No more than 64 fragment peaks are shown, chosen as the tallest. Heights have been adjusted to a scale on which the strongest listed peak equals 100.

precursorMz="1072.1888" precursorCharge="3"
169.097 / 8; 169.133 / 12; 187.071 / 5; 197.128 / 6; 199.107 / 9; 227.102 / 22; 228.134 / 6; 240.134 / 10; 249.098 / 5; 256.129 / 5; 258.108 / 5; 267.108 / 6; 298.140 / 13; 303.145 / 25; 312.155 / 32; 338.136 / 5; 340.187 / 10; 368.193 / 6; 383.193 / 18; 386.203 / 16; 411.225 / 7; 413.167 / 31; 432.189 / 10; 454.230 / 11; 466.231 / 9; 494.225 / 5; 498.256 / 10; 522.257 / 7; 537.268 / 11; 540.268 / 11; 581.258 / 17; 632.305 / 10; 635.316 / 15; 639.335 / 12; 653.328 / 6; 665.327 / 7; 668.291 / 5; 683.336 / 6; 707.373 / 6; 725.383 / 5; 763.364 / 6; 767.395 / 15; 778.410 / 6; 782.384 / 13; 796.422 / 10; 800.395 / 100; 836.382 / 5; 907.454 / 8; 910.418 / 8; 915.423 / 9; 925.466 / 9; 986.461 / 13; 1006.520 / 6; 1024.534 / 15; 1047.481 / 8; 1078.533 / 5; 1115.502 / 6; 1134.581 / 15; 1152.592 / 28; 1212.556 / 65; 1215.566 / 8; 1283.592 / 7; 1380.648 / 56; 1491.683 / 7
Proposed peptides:
- EKQPELAEVQPVDAATQPAPEADPASIEHF | 0.99
Molecular formula: C141H216N36O50
Theoretical neutral mass: 3213.5466 Da
Backbone bonds with an ion: 16 of 29
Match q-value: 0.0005
Precursor neutral mass: 3213.545 Da
Residues the ladder does not order: E1-Q3, P4-L6, P11-Q17, P24-A25, S26-I27, H29-F30
Fragment assignments:
y7 800.395
y11 1212.556
y13 1380.648
int PVD 312.155
int PEAD 413.167
b10 1152.592
y2 303.145
int PE 227.102
int PVDA 383.193
int PAPEAD 581.258
b3 386.203
int PASIEH 635.316
b10-H2O 1134.581
b9 1024.534
b5-NH3^2 298.140
y9 986.461
y7-H2O 782.384
int PV-CO 169.133
int PELAEV 639.335
int PELAE 540.268
b8-H2O^2 454.230
int PEL 340.187
y3 432.189
b2-H2O 240.134
y5 632.305
b7 796.422
int PASIE 498.256
b8 925.466
b4-NH3 466.231
int PE-CO 199.107
y8 915.423
int PA 169.097
b8-H2O 907.454
y14-NH3 1491.683
int PELA 411.225
y12 1283.592
int EH 267.108
b6-H2O 707.373
b9-H2O 1006.520
int PV 197.128
b3-H2O 368.193
b7-H2O 778.410
y10 1115.502
int VQ 228.134
b6 725.383
int PAS 256.129
int EH-H2O 249.098
int DAA 258.108
int DA 187.071

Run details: This sample is of Caenorhabditis elegans origin. Peptides were generated by digestion with chymotrypsin.